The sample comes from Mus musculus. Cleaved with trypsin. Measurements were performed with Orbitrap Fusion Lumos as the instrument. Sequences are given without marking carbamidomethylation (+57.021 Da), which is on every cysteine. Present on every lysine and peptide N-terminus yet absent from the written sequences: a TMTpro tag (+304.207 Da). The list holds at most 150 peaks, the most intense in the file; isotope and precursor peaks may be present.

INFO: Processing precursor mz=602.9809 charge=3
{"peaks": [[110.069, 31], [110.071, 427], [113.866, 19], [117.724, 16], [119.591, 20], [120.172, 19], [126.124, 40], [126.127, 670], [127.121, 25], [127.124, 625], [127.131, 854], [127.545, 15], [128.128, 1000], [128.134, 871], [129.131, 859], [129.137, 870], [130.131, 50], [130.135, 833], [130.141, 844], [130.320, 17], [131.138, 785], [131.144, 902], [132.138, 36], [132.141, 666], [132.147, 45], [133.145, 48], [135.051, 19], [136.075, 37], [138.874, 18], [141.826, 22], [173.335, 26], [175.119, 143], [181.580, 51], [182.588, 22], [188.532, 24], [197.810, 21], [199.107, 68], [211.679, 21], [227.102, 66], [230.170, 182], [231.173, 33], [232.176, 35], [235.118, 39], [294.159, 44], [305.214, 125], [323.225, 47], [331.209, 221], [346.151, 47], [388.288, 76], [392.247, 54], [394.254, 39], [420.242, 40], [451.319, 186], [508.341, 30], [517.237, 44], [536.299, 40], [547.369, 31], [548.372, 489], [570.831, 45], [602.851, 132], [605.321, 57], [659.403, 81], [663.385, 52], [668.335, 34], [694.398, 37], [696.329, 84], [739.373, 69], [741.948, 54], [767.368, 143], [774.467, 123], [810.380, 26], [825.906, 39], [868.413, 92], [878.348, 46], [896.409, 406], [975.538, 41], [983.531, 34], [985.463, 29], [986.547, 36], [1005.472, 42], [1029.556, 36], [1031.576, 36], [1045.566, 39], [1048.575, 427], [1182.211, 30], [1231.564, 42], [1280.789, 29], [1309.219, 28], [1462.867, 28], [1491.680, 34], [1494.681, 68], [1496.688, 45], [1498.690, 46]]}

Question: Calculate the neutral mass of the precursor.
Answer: 1805.921 Da, the result of (m/z minus 1.00728) times 3.

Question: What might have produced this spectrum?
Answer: {"SGSCAEHPEPK": "99%"}

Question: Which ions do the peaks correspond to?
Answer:
ion	m/z
y1+	451.319
y2+	548.372
y4+	774.467
b1+	392.247
b3+	536.299
b4+	696.329
b5+	767.368
b6+	896.409
b7++	517.237
y3-H2O+	659.403
a4+	668.335
a5+	739.373
a6+	868.413
immonium H	110.071
cleaved tag	305.214
reporter	126.124
reporter	126.127
reporter	127.121
reporter	127.124
reporter	127.131
reporter	128.128
reporter	128.134
reporter	129.131
reporter	129.137
reporter	130.131
reporter	130.135
reporter	130.141
reporter	131.138
reporter	131.144
reporter	132.138
reporter	132.141
reporter	132.147
reporter	133.145

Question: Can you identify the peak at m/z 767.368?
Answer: Identity of m/z 767.368: b5+ - the first 5 residues (SGSCA), charge 1+.

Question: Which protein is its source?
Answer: Ras association (RalGDS/AF-6) and pleckstrin homology domains 1 (Raph1, F2Z3U3), residues 998 to 1008.

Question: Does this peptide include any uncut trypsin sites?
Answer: No, none.